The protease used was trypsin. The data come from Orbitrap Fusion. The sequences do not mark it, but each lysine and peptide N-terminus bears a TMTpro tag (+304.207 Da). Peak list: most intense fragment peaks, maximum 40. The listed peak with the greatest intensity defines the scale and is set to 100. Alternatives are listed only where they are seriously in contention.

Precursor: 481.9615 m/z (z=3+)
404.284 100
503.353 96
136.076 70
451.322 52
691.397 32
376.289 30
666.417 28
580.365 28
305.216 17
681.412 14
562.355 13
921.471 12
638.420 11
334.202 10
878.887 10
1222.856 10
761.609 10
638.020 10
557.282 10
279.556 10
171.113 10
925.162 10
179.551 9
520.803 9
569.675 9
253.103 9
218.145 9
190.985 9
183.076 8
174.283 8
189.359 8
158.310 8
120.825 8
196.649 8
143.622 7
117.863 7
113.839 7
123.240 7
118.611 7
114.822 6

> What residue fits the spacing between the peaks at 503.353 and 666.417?
gap=163.064; residue=tyrosine (Y); residue mass=163.063

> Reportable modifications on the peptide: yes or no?
No, none to report.

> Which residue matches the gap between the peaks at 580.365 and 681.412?
With a residue mass of 101.048, threonine (T) matches the gap of 101.047.

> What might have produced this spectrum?
VVYPTEK
Confidence in the match: 99%
Lower-ranked matches: none

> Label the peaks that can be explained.
b1 404.28
b2 503.35
immonium Y 136.08
y1 451.32
a1 376.29
b3 666.42
y2 580.37
intact tag 305.22
y3 681.41
y2-18 562.36
a3 638.42
y6(2+) 520.80

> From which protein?
LIM zinc-binding domain-containing Nebulette (Nebl, Q9DC07), residues 11 to 17.